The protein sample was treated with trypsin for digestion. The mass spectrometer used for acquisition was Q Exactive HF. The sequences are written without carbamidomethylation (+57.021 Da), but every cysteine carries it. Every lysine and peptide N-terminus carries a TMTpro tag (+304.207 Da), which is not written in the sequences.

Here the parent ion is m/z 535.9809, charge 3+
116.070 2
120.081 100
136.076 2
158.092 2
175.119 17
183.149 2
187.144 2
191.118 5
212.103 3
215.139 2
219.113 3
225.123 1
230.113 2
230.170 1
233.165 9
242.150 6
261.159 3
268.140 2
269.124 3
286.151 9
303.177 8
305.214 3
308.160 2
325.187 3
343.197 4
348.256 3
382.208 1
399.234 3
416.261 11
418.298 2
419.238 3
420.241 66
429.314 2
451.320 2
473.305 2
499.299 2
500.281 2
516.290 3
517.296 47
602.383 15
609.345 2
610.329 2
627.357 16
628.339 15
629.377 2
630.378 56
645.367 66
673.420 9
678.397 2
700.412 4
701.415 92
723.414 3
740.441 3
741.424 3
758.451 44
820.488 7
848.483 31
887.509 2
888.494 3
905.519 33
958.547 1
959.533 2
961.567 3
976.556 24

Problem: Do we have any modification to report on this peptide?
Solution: Modifications to report: none.

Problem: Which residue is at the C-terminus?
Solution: R, that is, arginine.

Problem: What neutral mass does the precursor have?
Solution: Take the m/z, subtract 1.00728, multiply what remains by 3, and you get 1604.921 Da.

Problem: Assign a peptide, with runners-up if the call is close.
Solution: DPLAFLQTLQR, probability 0.99

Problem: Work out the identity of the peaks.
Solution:
120.081,immonium F
158.092,y1-NH3
175.119,y1
187.144,internal TL-CO
191.118,internal AF-CO
212.103,internal QT-H2O
215.139,internal TL
219.113,internal AF
230.113,internal QT
233.165,internal FL-CO
242.150,internal LQ
261.159,internal FL
286.151,y2-NH3
303.177,y2
305.214,tag ion
325.187,internal LQT-H2O
343.197,internal LQT
399.234,y3-NH3
416.261,y3
420.241,b1
499.299,y4-H2O
500.281,y4-NH3
517.296,b2
602.383,a3
627.357,y5-H2O
628.339,y5-NH3
630.378,b3
645.367,y5
673.420,a4
701.415,b4
740.441,y6-H2O
741.424,y6-NH3
758.451,y6
820.488,a5
848.483,b5
887.509,y7-H2O
888.494,y7-NH3
905.519,y7
958.547,y8-H2O
959.533,y8-NH3
961.567,b6
976.556,y8

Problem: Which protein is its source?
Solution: 25/26-hydroxycholesterol 7alpha-hydroxylase (Cyp7b1, A6IHA6), residues 63 to 73.

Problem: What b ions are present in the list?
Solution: b1, b2, b3, b4, b5 and b6.